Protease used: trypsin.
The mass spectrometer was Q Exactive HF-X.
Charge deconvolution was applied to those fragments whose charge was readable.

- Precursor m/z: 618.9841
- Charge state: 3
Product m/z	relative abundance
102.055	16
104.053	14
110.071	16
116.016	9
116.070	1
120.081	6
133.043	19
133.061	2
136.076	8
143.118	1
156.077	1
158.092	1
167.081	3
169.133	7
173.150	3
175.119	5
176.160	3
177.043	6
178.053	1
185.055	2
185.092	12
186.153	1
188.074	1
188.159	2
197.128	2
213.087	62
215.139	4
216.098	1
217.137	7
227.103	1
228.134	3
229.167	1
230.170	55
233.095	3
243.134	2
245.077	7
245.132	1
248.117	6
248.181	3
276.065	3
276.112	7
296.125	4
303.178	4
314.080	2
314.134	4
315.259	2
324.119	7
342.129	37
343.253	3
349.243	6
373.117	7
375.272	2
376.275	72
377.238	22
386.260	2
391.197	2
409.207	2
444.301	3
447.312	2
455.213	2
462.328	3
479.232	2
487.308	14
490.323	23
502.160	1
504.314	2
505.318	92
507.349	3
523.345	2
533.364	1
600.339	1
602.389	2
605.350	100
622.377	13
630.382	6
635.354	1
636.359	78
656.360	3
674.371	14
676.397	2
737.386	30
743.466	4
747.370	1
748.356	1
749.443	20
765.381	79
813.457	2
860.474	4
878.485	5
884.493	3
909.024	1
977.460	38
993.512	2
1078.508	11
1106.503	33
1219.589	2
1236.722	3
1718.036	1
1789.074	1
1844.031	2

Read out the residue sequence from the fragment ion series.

Precursor record: m/z 618.9841 | charge 3+ | neutral mass 1853.930 Da.

y fragments, read from the C-terminus, starting with one water and one proton (19.018):
y1 376.275: +357.257 = K(+229.16)
y2 505.318: +129.043 = E
y3 636.359: +131.041 = M
y4 749.443: +113.084 = L/I
y5 878.485: +129.042 = E
y6 993.512: +115.027 = D
End of the y ladder to MH+: 861.43 = residues left unassigned

b ladder as read from the N-terminus, with a proton (1.007) as the base:
b1 377.238: +376.231 = F with the terminal +229.16
b2 490.323: +113.085 = L/I
b3 605.350: +115.027 = D
b4 765.381: +160.031 = C(+57.02)
b6 977.460: +212.079 = tentatively D + P, order unknown
b7 1106.503: +129.043 = E
b8 1219.589: +113.086 = L/I
Mass difference, last b ion to MH+ minus H2O: 617.34 = residues left unassigned

From b 765.381, y 993.512 and the neutral mass: 97.05 = P

The match is the peptide [TMT6plex]-FLDC[Carbamidomethyl]PDELMEK[TMT6plex]. Its calculated mass is 1853.931 Da. Caveat: nothing in these steps tells L from I.

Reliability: confident, 99%
Identified fragments: 376.275: y1, 505.318: y2, 636.359: y3, 749.443: y4, 878.485: y5, 993.512: y6, 377.238: b1, 490.323: b2, 605.350: b3, 765.381: b4, 977.460: b6, 1106.503: b7, 1219.589: b8, 487.308: y2-H2O, 860.474: y5-H2O, 747.370: b4-H2O, 349.243: a1, 462.328: a2, 737.386: a4, 1078.508: a7, 185.092: internal-PD-CO, 213.087: internal-PD, 215.139: internal-EL-CO, 217.137: internal-LM-CO, 243.134: internal-EL, 245.077: internal-DE, 245.132: internal-LM, 276.065: internal-DC[Carbamidomethyl], 324.119: internal-PDE-H2O, 342.129: internal-PDE, 373.117: internal-DC[Carbamidomethyl]P, 455.213: internal-PDEL, 502.160: internal-C[Carbamidomethyl]PDE, 102.055: immonium E, 104.053: immonium M, 120.081: immonium F, 133.043: immonium C(cam), 230.170: intact tag